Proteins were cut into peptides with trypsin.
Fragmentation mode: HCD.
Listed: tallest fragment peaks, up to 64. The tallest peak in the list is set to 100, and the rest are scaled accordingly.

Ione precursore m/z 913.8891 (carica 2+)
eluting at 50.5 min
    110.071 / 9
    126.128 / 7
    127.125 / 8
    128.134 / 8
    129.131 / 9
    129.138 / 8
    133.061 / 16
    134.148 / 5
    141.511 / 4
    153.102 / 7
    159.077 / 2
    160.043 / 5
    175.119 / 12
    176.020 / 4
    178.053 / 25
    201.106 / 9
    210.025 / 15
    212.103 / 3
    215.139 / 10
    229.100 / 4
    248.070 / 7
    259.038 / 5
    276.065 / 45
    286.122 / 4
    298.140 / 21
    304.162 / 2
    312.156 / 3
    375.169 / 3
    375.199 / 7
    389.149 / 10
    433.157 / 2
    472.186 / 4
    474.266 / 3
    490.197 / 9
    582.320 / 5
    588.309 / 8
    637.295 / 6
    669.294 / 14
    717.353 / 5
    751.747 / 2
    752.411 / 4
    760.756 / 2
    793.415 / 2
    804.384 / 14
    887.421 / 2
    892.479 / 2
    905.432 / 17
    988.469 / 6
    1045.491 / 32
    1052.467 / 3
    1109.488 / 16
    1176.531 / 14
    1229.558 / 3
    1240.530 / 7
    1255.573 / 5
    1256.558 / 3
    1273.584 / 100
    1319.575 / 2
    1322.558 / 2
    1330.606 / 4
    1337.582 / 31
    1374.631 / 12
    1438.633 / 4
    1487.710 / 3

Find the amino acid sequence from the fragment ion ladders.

Precursor (2+) at m/z 913.8891: neutral mass 1825.764 Da.

Reading the y ions from the C-terminus, with water plus a proton (19.018) as the start:
y1 175.119: +156.101 = R
y2 304.162: +129.043 = E
y3 375.199: +71.037 = A
y4 474.266: +99.067 = V
y5 588.309: +114.043 = N
y6 717.353: +129.044 = E
y7 804.384: +87.031 = S
y8 905.432: +101.048 = T
y9 1052.467: +147.035 = M(+15.99)
y10 1109.488: +57.021 = G
y11 1240.530: +131.042 = M
y12 1337.582: +97.052 = P
y13 1438.633: +101.051 = T
Between the last y ion and the whole peptide (MH+): 388.14 = a gap that this step does not resolve

With a proton (1.007) as the starting point, the b ladder from the N-terminus reads:
b2 276.065: +275.058 = a gap, perhaps C(+57.02) + D
b3 389.149: +113.084 = L/I
b4 490.197: +101.048 = T

That gives (275.058 Da)LTPMGM[+15.9949]TSENVAER; these steps do not settle the rest. I and L are not distinguished.

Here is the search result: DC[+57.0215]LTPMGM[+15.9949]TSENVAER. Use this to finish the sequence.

275.058 = DC[+57.0215] (calculated 275.058)
Total: 1825.764 Da calculated, 1825.764 Da from the precursor.

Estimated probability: 99%
Fragment annotation: y12-CH4SO (1273.584) | b2 (276.065) | y10-CH4SO (1045.491) | y12 (1337.582) | y8 (905.432) | y10 (1109.488) | y7 (804.384) | y12++ (669.294) | y11-CH4SO (1176.531) | y1 (175.119) | y13-CH4SO (1374.631) | b3 (389.149) | b4 (490.197) | y5 (588.309) | y3 (375.199) | y11 (1240.530) | a2 (248.070) | y12-CH4SO++ (637.295) | y9-CH4SO (988.469) | y6 (717.353) | b4-H2O (472.186) | y13 (1438.633) | internal-PMG (286.122) | y9 (1052.467) | internal-C[+57.0215]LT (375.169) | y14-CH4SO (1487.710) | y4 (474.266) | y12-H2O (1319.575) | y2 (304.162) | y8-H2O (887.421) | internal-PMGM[+15.9949] (433.157)